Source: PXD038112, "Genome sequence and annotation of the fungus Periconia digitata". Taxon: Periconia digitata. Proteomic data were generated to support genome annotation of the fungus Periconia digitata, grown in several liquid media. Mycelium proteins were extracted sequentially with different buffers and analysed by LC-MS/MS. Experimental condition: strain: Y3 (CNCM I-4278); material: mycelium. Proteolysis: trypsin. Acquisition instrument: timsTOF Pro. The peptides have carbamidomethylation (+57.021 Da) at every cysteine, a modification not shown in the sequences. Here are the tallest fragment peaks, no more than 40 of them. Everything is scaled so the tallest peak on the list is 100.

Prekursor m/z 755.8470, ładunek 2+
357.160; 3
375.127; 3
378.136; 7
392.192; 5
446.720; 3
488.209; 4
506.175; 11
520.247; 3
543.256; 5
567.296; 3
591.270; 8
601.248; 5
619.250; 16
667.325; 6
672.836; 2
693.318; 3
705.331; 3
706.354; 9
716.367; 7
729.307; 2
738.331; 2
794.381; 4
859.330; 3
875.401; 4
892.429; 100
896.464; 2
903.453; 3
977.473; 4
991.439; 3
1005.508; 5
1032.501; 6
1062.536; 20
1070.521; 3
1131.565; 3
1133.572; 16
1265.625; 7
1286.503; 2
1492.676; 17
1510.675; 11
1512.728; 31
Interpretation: DMMAGLPQFQNMK
Probability: 0.99
Chemical formula: C64H103N17O19S3 | Calculated mass: 1509.6778 Da | Source protein: Sec1-like protein (PDIGIT_LOCUS5555, A0A9W4UAM8) | Position in protein: 406-418 | Taxon: Periconia digitata
Fragment ions: y7 (892.429) | y9 (1062.536) | b6 (619.250) | y10 (1133.572) | b5 (506.175) | precursor (1510.675) | y5 (667.325) | y3 (392.192) | y8 (1005.508) | b6-H2O (601.248) | y7-NH3 (875.401) | y10^2 (567.296) | y7^2 (446.720) | b9 (991.439) | y4 (520.247)